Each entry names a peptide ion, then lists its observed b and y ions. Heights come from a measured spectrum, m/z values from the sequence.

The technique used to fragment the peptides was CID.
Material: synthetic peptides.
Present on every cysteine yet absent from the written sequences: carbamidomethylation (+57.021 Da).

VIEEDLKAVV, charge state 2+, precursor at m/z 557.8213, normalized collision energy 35
213.160 21 b2
217.155 5 y2
288.192 2 y3
342.202 9 b3
387.224 2 y7²⁺
414.229 1 b7²⁺
416.287 7 y4
449.748 32 b8²⁺
451.745 6 y8²⁺
471.245 7 b4
499.282 100 b9²⁺
508.287 11 y9²⁺
529.371 21 y5
586.272 5 b5
644.398 6 y6
699.356 14 b6
773.440 13 y7
827.451 8 b7
898.488 54 b8
902.483 50 y8
997.556 57 b9
1015.567 2 y9

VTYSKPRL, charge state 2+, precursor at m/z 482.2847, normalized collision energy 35
201.123 11 b2
288.203 1 y2
300.695 4 y5²⁺
364.187 1 b3
382.227 100 y6²⁺
385.256 34 y3
416.737 6 b7²⁺
432.751 66 y7²⁺
451.219 7 b4
513.351 12 y4
579.314 2 b5
600.383 31 y5
763.446 40 y6
864.494 3 y7

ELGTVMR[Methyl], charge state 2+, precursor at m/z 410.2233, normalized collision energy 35
189.135 11 y1
243.134 5 b2
260.649 1 y4²⁺
289.160 9 y5²⁺
300.155 1 b3
320.175 61 y2
345.702 1 y6²⁺
401.203 100 b4
419.243 54 y3
500.271 3 b5
520.291 6 y4
577.313 19 y5

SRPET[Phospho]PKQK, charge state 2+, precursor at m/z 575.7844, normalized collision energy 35
235.622 3 b4²⁺
244.140 20 b2
275.171 36 y2
341.193 2 b3
374.655 2 b6²⁺
403.266 7 y3
405.691 5 y6²⁺
438.702 7 b7²⁺
454.218 100 y7²⁺
470.236 29 b4
500.319 62 y4
502.732 23 b8²⁺
532.268 21 y8²⁺
651.250 8 b5
681.333 13 y5
810.376 10 y6
876.398 44 b7
907.428 33 y7
1004.456 20 b8

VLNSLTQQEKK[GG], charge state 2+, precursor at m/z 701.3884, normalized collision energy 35
213.160 3 b2
261.156 18 y1
327.203 8 b3
389.251 23 y2
414.235 11 b4
438.233 1 y6²⁺
494.775 3 y7²⁺
518.293 17 y3
527.319 10 b5
538.291 8 y8²⁺
595.312 69 y9²⁺
628.366 10 b6
646.352 21 y4
651.854 16 y10²⁺
756.425 10 b7
774.410 19 y5
875.458 100 y6
884.484 7 b8
988.542 20 y7
1013.526 13 b9
1075.574 20 y8
1141.621 13 b10
1189.617 13 y9

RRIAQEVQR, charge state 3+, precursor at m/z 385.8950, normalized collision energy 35
175.119 22 y1
303.178 22 y2
313.210 11 b2
377.720 44 b6²⁺
402.246 22 y3
422.238 11 y7²⁺
427.254 44 b7²⁺
491.283 100 b8²⁺
500.288 11 y8²⁺
531.289 22 y4

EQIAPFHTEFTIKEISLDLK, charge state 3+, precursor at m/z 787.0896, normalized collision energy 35
258.108 2 b2
260.197 10 y2
371.193 2 b3
442.230 1 b4
473.284 2 y8²⁺
575.340 2 y5
653.884 8 y11²⁺
686.351 3 b6
688.424 3 y6
768.930 2 y13²⁺
817.467 5 y7
837.459 6 y14²⁺
910.993 2 y15²⁺
945.562 4 y8
959.520 100 y16²⁺
995.038 34 y17²⁺
1050.536 18 b18²⁺
1051.580 36 y18²⁺
1053.500 4 b9
1058.646 2 y9
1107.078 2 b19²⁺

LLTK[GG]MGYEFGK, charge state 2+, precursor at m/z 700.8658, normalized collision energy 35
204.134 2 y2
227.175 3 b2
328.223 4 b3
351.203 16 y3
480.245 10 y4
537.258 9 y8²⁺
570.361 13 b4
587.782 100 y9²⁺
599.302 2 b9²⁺
627.813 3 b10²⁺
643.309 10 y5
644.324 45 y10²⁺
758.423 4 b6
831.371 35 y7
921.486 7 b7
1050.529 10 b8
1073.508 11 y8
1174.556 17 y9
1197.597 8 b9
1254.619 4 b10

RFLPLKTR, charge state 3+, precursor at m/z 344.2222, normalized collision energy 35
175.119 37 y1
202.634 5 y3²⁺
209.134 2 b3²⁺
257.660 19 b4²⁺
259.176 10 y4²⁺
276.167 43 y2
304.177 19 b2
307.703 42 y5²⁺
314.202 10 b5²⁺
364.245 3 y6²⁺
378.250 3 b6²⁺
404.262 82 y3
417.261 100 b3
428.774 4 b7²⁺
437.779 12 y7²⁺
514.314 6 b4
517.346 23 y4
614.398 8 y5
627.398 22 b5